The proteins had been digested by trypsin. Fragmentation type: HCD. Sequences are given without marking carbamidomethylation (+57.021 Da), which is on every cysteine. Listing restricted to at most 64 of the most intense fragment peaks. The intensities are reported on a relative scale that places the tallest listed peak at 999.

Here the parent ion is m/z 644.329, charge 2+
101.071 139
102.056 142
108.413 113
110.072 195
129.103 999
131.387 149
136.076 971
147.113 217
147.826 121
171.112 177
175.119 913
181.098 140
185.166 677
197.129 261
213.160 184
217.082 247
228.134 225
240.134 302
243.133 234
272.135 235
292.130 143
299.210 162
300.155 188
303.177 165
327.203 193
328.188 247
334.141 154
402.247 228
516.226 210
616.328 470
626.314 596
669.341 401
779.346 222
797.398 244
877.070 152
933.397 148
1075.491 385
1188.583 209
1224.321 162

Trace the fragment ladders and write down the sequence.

The precursor m/z of 644.329 at charge 2+ translates to a neutral mass of 1286.643 Da.

y series, read from the C-terminus, starting from water plus a proton (19.018):
y1 175.119: +156.101 = R
y 669.341: +494.222 = a gap, not read here
y 797.398: +128.057 = Q
y 1075.491: +278.093 = a mass that would fit D + Y, or F + M, or M + M(+15.99)
y 1188.583: +113.092 = L/I
From the final y ion to the whole peptide (MH+): 99.07 = V

b series, N-terminal residue first, counted from a proton (1.007):
b2 213.160: +212.153 = a mass that would fit L/I + V
b3 328.188: +115.028 = D

Across the two ladders, b 328.188 to the complement of y 797.398: 163.07 = Y

Putting the steps together: VLDYQ{494.222}R. This is not a full sequence. L = Leu or Ile.

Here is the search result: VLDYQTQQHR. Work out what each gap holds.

TQQH accounts for the 494.222 gap (calc. 494.224).
The peptide's calculated mass is 1286.637 Da.

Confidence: very high
What each peak is: 101.071 -> Q immonium | 110.072 -> H immonium | 136.076 -> Y immonium | 175.119 -> y1+ | 185.166 -> a2+ | 213.160 -> b2+ | 328.188 -> b3+ | 669.341 -> y5+ | 797.398 -> y6+ | 1075.491 -> y8+ | 1188.583 -> y9+